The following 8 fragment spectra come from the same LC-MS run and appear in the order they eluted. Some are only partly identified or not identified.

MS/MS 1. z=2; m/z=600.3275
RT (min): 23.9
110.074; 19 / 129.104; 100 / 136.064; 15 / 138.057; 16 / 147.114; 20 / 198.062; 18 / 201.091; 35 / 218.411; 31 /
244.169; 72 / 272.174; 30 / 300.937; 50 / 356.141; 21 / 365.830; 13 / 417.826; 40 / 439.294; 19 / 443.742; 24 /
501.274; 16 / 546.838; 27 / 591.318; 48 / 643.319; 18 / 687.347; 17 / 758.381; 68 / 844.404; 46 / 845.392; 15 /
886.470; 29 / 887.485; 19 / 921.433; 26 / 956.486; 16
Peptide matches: {"EAIKAADQEPK": "fairly high, 95%"}
Mods: none
Matched peaks: 129.104 [y1-H2O] | 147.114 [y1] | 201.091 [b2] | 244.169 [y2] | 443.742 [y8²⁺] | 501.274 [y4] | 591.318 [prec-H2O²⁺] | 687.347 [y6] | 758.381 [y7] | 886.470 [y8] | 956.486 [b9]

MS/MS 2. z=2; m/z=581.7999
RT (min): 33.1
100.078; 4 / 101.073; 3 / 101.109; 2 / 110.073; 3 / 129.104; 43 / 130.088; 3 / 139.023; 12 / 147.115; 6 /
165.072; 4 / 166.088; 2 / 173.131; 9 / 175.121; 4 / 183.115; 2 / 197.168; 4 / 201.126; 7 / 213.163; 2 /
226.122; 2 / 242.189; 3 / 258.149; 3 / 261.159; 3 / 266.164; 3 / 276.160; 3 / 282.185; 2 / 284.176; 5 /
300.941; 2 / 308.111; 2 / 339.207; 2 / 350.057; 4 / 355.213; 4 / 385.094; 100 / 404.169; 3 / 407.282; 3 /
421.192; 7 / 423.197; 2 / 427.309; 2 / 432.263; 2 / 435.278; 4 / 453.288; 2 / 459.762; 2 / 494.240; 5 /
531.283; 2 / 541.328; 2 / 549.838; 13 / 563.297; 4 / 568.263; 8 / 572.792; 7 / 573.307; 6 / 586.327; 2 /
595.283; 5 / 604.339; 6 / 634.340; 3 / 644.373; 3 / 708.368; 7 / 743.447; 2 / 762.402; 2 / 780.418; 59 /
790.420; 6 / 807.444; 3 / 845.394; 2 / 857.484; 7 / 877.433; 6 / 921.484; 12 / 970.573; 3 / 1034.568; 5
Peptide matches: {"EDKWGGTLEK": "fairly high, 85%"}
Mods: none
Matched peaks: 101.109 [immonium K] | 129.104 [y1-H2O] | 130.088 [y1-NH3] | 147.115 [y1] | 258.149 [y2-H2O] | 276.160 [y2] | 459.762 [y8²⁺] | 572.792 [prec-H2O²⁺] | 586.327 [y6-H2O] | 604.339 [y6] | 790.420 [y7]

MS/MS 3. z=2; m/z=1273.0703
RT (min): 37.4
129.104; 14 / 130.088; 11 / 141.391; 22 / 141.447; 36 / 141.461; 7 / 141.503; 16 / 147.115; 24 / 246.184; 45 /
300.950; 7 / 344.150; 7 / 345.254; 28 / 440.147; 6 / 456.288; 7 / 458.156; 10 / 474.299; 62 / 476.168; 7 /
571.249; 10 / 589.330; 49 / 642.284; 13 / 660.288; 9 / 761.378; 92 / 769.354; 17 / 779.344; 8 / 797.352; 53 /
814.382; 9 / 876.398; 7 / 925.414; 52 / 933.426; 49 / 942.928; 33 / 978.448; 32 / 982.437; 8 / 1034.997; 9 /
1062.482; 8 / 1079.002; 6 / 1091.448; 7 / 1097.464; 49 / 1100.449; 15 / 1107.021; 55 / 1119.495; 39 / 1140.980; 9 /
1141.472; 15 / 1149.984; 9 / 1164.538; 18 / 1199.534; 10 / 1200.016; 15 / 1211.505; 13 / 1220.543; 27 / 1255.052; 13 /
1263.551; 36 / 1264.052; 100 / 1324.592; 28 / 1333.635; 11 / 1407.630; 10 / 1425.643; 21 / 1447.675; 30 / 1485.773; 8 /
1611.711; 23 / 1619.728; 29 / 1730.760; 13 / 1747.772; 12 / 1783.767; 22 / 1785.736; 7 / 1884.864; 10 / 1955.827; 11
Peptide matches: none found

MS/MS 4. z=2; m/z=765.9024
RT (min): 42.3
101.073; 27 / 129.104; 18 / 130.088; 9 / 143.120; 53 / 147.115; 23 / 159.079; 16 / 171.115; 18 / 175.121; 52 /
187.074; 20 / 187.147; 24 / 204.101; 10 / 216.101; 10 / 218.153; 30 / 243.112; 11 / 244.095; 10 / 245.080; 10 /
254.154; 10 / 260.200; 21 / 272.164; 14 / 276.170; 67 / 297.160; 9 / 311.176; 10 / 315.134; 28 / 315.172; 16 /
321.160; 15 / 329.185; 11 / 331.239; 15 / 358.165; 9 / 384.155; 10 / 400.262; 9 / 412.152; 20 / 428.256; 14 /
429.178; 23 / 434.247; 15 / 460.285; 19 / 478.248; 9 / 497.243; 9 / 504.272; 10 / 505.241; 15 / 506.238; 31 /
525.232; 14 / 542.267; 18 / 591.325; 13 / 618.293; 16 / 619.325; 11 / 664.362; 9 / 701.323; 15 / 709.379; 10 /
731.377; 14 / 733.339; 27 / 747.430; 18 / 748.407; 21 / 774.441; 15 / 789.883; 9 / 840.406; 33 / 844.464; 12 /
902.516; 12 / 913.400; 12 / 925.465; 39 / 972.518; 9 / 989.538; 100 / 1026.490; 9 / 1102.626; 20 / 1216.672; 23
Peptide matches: none found

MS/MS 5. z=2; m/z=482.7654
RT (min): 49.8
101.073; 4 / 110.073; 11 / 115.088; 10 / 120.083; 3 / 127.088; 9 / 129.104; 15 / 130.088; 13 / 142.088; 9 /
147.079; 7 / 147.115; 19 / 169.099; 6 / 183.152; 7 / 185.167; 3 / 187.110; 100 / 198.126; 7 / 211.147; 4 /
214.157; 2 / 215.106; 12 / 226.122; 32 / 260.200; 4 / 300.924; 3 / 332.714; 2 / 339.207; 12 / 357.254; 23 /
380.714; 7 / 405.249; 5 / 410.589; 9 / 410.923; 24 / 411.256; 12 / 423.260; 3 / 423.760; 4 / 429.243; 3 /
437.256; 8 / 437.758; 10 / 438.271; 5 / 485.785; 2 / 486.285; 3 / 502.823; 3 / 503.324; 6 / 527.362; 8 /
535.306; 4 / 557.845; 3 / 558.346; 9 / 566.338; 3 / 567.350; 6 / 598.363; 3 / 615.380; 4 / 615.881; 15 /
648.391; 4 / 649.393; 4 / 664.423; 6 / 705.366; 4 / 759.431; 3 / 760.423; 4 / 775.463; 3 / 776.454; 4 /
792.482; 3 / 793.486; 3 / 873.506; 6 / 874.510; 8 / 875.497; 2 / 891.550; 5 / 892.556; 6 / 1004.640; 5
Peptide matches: no peptide assigned

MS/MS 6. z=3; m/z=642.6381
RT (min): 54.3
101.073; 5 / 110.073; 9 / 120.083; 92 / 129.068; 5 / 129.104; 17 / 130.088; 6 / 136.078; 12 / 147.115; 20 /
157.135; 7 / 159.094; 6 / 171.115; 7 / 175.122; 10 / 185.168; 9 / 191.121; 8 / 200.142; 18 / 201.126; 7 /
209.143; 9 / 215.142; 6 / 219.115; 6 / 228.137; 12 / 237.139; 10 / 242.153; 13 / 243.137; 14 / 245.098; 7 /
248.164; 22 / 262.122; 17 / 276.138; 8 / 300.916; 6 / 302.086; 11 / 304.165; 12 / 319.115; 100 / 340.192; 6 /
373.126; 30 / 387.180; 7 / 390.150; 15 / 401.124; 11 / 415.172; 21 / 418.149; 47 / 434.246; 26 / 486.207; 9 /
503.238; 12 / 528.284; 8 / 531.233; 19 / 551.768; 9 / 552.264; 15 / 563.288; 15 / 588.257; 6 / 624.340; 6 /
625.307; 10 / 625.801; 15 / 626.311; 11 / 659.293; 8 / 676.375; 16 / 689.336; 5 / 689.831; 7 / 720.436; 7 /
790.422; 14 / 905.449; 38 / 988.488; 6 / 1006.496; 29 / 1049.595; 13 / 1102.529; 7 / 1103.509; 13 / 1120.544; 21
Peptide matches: no peptide assigned

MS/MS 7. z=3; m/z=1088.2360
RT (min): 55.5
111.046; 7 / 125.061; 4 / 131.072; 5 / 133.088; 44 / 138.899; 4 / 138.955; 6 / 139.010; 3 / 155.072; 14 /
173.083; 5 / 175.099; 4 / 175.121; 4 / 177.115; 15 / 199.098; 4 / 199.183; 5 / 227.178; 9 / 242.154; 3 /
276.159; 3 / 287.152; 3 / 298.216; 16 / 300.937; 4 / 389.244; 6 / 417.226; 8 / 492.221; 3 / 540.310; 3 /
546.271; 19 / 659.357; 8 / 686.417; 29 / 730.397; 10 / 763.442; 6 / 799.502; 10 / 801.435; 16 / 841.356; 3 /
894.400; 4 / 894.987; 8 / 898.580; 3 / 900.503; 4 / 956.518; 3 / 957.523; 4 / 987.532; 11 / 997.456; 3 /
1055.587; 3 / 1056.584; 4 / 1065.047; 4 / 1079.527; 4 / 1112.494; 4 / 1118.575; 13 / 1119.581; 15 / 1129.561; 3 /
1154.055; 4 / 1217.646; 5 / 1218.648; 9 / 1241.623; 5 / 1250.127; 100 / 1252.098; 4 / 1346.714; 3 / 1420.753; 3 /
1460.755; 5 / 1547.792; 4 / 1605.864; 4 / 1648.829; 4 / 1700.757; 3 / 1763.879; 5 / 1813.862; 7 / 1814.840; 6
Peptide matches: not identified

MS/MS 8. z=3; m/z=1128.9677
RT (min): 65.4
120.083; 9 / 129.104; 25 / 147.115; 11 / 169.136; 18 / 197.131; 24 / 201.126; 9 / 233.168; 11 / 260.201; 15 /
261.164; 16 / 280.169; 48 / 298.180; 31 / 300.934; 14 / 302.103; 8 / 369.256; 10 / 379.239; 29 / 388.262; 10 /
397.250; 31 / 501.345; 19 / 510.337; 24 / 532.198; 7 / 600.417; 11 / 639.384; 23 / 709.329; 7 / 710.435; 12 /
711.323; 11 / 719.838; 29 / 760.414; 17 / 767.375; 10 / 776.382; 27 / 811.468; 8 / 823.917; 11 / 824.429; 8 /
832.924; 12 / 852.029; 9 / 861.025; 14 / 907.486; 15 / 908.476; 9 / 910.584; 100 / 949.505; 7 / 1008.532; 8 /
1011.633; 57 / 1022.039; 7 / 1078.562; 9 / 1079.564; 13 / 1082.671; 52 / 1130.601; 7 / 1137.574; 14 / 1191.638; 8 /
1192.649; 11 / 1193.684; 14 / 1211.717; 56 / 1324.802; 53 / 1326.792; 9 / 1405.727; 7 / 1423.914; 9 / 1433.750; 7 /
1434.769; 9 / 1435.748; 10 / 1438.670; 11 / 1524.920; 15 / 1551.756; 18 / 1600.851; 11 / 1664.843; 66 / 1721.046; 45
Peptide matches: unassigned

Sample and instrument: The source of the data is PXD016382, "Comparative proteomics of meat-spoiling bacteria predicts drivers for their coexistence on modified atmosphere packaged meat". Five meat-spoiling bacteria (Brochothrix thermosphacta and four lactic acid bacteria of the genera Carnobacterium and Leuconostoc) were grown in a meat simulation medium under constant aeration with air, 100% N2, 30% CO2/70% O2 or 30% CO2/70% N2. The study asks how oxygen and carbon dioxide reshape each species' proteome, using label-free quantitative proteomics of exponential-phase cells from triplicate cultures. Sample conditions: material: bacterial cells; medium: meat simulation medium; time: exponential growth phase. The sample was digested using trypsin. The measurements used Q Exactive HF-X as the mass spectrometer and HCD for fragmentation.